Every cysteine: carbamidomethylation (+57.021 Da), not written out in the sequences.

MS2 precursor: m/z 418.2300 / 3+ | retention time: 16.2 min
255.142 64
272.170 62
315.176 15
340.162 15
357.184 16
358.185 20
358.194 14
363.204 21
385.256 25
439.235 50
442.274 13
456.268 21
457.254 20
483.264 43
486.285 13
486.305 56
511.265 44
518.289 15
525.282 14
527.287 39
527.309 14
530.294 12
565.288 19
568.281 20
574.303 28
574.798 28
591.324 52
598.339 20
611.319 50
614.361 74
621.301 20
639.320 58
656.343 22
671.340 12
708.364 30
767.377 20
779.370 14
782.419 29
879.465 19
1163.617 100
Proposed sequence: AERPGQQTIPR [0.99]
Elemental formula: C52H89N19O17
Calculated monoisotopic mass: 1251.6684 Da
Precursor mass error: -0.2 ppm
Bonds covered: 7 of 10
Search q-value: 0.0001
Species: Caulobacter vibrioides
Measured neutral mass: 1251.668 Da
Peak annotations: 272.17 y2, 385.26 y3, 486.31 y4, 614.36 y5, 591.32 y10^2+, 357.18 b3, 511.27 b5, 639.32 b6, 767.38 b7, 255.14 y2-NH3, 363.20 y6-NH3^2+, 782.42 y7-NH3, 879.47 y8-NH3, 518.29 y9-NH3^2+, 1163.62 y10-H2O, 340.16 b3-NH3, 621.30 b6-H2O, 483.26 a5

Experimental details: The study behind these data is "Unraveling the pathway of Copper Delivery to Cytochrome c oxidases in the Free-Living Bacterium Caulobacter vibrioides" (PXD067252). Taxonomy: Caulobacter vibrioides NA1000. Sample conditions: strain: NA1000; material: whole cells. Protein digestion was performed with trypsin. Instrument used: timsTOF Pro.